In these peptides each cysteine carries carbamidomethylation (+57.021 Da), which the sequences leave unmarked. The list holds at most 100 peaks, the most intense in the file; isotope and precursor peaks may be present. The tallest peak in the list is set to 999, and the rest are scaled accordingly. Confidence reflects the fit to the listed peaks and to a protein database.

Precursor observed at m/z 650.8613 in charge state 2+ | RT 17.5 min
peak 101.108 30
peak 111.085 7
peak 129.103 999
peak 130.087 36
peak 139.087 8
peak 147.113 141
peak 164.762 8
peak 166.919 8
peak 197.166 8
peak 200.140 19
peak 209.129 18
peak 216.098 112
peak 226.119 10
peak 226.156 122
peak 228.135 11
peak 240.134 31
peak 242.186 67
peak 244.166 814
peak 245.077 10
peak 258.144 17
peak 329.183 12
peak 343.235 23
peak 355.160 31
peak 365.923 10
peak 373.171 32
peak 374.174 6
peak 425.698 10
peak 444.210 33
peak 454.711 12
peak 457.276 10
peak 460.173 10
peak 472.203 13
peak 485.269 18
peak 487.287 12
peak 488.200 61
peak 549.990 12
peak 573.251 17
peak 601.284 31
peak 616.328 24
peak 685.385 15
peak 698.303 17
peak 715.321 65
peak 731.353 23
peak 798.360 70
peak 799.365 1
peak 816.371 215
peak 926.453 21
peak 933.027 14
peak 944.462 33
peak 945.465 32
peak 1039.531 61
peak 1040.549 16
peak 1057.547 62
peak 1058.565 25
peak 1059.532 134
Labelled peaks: imm K (101.108) | y1-H2O (129.103) | y1-NH3 (130.087) | y1 (147.113) | int(NI-CO) (200.140) | int(TN) (216.098) | y2-H2O (226.156) | int(NI) (228.135) | int(EK-H2O) (240.134) | b2 (242.186) | y2 (244.166) | int(DE) (245.077) | int(EK) (258.144) | int(TNI) (329.183) | b3 (343.235) | int(DEK-H2O) (355.160) | int(DEK) (373.171) | int(DEK) iso1 (374.174) | int(TNID) (444.210) | b4 (457.276) | int(NIDE) (472.203) | y4 (487.287) | int(DEKD) (488.200) | y5 (616.328) | b6 (685.385) | y6 (731.353) | b9-H2O (1039.531) | b9 (1057.547) | y9 (1059.532)
ID: IKTNIDEKDPK
Certainty: firm, 99%
Molecular formula: C56H97N15O20; Cleavages seen: 8 of 10; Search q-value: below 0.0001; Observed mass: 1299.708 Da; Order not fixed by the main ion series: I1-K2, K8-D9

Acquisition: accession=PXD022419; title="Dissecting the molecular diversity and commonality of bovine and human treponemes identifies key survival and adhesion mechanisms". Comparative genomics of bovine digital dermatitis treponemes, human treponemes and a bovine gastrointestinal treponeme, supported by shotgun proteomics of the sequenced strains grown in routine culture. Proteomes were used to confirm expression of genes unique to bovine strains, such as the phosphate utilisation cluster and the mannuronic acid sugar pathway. Experimental condition: material: cell pellet. The digest was prepared with trypsin. Acquisition instrument: Q Exactive.